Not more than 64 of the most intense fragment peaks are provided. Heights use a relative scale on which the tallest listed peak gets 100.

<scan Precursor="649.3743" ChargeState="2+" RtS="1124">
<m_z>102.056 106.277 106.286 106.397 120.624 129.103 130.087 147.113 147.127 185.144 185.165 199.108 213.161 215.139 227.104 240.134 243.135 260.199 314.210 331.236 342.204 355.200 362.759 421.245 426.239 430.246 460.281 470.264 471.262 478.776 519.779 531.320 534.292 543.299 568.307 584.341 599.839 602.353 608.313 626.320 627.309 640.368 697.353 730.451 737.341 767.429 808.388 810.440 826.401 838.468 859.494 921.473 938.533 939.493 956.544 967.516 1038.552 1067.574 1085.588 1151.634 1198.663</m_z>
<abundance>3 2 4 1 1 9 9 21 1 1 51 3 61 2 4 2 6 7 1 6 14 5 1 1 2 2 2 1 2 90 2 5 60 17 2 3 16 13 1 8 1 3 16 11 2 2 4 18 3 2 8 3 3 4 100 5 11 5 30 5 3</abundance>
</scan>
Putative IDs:
1. VLEPEKAAEAIK (0.98)
Backbone bonds with an ion: 11 of 11
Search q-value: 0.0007
Order not shown by the fragments: none
Fragment assignments: 102.056 (imm E), 129.103 (y1-H2O), 130.087 (y1-NH3), 147.113 (y1), 185.165 (a2), 199.108 (internal EP-CO), 213.161 (b2), 215.139 (internal LE-CO), 227.104 (internal EP), 243.135 (internal LE), 260.199 (y2), 314.210 (a3), 331.236 (y3), 342.204 (b3), 355.200 (internal PEK), 421.245 (b4-H2O), 426.239 (internal PEKA), 430.246 (y8++), 460.281 (y4), 470.264 (y9-NH3++), 478.776 (y9++), 519.779 (b10++), 531.320 (y5), 534.292 (y10-H2O++), 543.299 (y10++), 568.307 (b5), 584.341 (y6-H2O), 599.839 (y11++), 602.353 (y6), 626.320 (internal PEKAAE), 640.368 (precursor-H2O++), 730.451 (y7), 767.429 (b7), 838.468 (b8), 859.494 (y8), 938.533 (y9-H2O), 956.544 (y9), 967.516 (b9), 1038.552 (b10), 1067.574 (y10-H2O), 1085.588 (y10), 1151.634 (b11), 1198.663 (y11)

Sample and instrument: Sample source (organism): Desulfofundulus sp. TPOSR. Sample conditions: strain: TPOSR (DSM 110707); genome: GCF_011393055.1; material: cells; treatment: lactate (20 mM) as electron donor; time: mid-exponential phase. Digestion enzyme: trypsin. The mass spectrometer used was Orbitrap Exploris 480, with HCD as the fragmentation method.